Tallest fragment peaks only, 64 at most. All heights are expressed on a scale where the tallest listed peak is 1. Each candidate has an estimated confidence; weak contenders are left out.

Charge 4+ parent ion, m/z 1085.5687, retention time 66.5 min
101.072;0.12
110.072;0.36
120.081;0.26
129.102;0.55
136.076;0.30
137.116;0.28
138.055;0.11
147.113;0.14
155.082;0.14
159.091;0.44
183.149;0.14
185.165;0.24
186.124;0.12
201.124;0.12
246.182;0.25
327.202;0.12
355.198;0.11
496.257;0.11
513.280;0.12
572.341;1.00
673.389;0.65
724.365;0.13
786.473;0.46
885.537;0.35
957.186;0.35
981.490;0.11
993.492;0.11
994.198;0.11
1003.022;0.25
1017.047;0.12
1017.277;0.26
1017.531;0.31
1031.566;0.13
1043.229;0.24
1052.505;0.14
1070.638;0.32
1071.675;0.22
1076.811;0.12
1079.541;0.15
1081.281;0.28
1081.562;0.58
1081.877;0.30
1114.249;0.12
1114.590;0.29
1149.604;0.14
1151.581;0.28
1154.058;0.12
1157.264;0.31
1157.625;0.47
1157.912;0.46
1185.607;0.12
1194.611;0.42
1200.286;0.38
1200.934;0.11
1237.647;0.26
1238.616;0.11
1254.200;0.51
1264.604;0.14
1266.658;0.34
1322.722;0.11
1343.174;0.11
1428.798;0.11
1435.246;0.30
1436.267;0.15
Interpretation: WSGPLSLQEVDEQPQHPLHVTYAGAAVDELGKVLTPTQVK with an M+1 precursor (confidence 90%)
Modified residues: none; Chemical formula: C195H305N51O61; Monoisotopic mass: 4337.2332 Da; Matched intensity: 50%; Backbone bonds with an ion: 15 of 39; Protein match: Phosphatidylethanolamine-binding protein 1 (PEBP1, P30086); Protein's organism: Homo sapiens; Precursor neutral mass: 4338.246 Da (M+1 peak); Order not shown by the fragments: W1-L5, L7-Q8, V10-Q13, P14-Q15, P17-E29, G31-K32, P36-Q38
Fragment assignments: 101.072: Imm-Q, 110.072: Imm-H, 129.102: y1-H2O, 136.076: Imm-Y, 147.113: y1, 155.082: int GP, 159.091: Imm-W, 186.124: int GK, 201.124: int LS, 246.182: y2, 355.198: int SGPL, 572.341: y5, 673.389: y6, 786.473: y7, 885.537: y8, 957.186: y27+++, 1052.505: b29+++, 1070.638: y10, 1079.541: b10-H2O, 1114.249: y31+++, 1114.590: y31+++ isotope, 1157.264: y32+++, 1237.647: y34+++, 1254.200: y24++, 1266.658: y35+++, 1322.722: y25++

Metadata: Taxon: Homo sapiens. SILAC-labelled cell lysates mixed, limited proteolysis with proteinase K followed by trypsin (double digestion) or trypsin only (single digestion); bottom-up LC-MS/MS on a Q Exactive, three technical injections per biological replicate. Conditions of this sample: strain: MCF-7; material: cell lysate; method: SILAC, Q Exactive; silac pair: MCF-7 vs MCF-7 control. Digestion protease: trypsin. Fragmentation used: HCD.